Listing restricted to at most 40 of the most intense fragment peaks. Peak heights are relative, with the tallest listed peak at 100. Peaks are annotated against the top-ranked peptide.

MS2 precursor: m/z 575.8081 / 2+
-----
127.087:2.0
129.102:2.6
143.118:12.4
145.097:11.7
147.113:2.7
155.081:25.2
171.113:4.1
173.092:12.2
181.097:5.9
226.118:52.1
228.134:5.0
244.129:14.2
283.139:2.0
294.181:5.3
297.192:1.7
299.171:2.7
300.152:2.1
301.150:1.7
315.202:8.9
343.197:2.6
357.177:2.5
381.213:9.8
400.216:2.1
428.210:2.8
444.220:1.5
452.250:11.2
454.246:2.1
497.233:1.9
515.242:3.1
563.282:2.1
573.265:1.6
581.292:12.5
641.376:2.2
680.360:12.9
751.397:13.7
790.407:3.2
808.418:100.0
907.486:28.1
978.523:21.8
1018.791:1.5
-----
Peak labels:
- 129.102: y1-H2O
- 143.118: internal-AV-CO
- 145.097: a2
- 147.113: y1
- 155.081: b2-H2O
- 171.113: internal-AV
- 173.092: b2
- 226.118: b3-H2O
- 228.134: internal-AVG
- 244.129: b3
- 294.181: y2
- 299.171: internal-AVGA
- 300.152: internal-AVE
- 315.202: a4
- 343.197: b4
- 357.177: internal-GAVE
- 381.213: y3
- 400.216: b5
- 452.250: y4
- 454.246: y9++
- 563.282: y5-H2O
- 581.292: y5
- 680.360: y6
- 751.397: y7
- 790.407: y8-H2O
- 808.418: y8
- 907.486: y9
- 978.523: y10
Potential peptides:
1. ATAVGAVEASFK - almost certain
Modifications: none; Precursor mass error: -1.2 ppm; Bond coverage: 10 of 11; Protein: Pyruvate kinase PKM (PKM, P14618); Protein positions: 411-422; Order not fixed by the main ion series: A1-T2

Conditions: The sample was prepared from Homo sapiens. Ion dissociation was performed by HCD.